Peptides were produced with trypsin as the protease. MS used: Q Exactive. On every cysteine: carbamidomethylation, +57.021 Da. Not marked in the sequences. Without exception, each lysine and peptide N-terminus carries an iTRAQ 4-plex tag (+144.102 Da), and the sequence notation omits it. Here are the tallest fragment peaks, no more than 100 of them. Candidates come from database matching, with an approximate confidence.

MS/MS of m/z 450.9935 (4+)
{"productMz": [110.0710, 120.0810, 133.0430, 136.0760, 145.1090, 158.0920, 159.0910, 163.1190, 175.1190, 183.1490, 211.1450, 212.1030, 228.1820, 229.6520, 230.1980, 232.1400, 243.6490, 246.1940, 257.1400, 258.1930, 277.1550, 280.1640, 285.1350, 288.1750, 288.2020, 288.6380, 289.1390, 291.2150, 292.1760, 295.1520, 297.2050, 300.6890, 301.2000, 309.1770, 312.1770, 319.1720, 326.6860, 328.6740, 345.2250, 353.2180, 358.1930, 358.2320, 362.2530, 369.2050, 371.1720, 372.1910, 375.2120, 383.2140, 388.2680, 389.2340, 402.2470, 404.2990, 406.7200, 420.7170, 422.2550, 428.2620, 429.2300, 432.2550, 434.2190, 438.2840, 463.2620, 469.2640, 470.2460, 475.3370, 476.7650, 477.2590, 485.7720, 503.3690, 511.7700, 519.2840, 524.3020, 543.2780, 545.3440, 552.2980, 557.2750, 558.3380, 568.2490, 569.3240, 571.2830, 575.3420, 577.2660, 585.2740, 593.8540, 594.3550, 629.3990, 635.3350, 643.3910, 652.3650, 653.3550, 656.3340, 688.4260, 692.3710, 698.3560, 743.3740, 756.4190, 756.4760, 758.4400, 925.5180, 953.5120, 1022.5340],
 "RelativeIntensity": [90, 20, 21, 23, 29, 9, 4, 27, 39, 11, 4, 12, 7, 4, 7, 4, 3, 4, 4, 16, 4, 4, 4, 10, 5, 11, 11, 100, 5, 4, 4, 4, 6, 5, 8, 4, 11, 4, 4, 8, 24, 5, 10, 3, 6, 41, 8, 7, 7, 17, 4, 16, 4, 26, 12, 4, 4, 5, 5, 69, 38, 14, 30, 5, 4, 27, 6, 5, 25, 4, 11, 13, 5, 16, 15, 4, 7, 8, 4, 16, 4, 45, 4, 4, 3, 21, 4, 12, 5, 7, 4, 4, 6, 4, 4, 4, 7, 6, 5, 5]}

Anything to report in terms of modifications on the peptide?
No, none.

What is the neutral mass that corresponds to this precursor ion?
Take the m/z, subtract 1.00728, multiply what remains by 4, and you get 1799.945 Da.

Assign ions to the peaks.
imm(H) 110.0710
imm(F) 120.0810
imm(C(cam)) 133.0430
cleaved tag 145.1090
b(3)++ 243.6490
y(3)++ 288.1750
y(1)+ 291.2150
b(4)++ 292.1760
b(2)+ 358.2320
internal CPI 371.1720
b(5)++ 372.1910
b(6)++ 420.7170
y(2)+ 438.2840
b(3)-NH3+ 469.2640
b(7)++ 477.2590
b(8)++ 557.2750
y(3)+ 575.3420
y(4)+ 688.4260
b(5)+ 743.3740
a(7)+ 925.5180
b(7)+ 953.5120

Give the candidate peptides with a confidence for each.
GRQPCPICLHFK (confidence 99%)

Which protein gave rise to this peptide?
Predicted gene 1096 (Gm1096, A0ABA7IXB7), residues 136 to 147.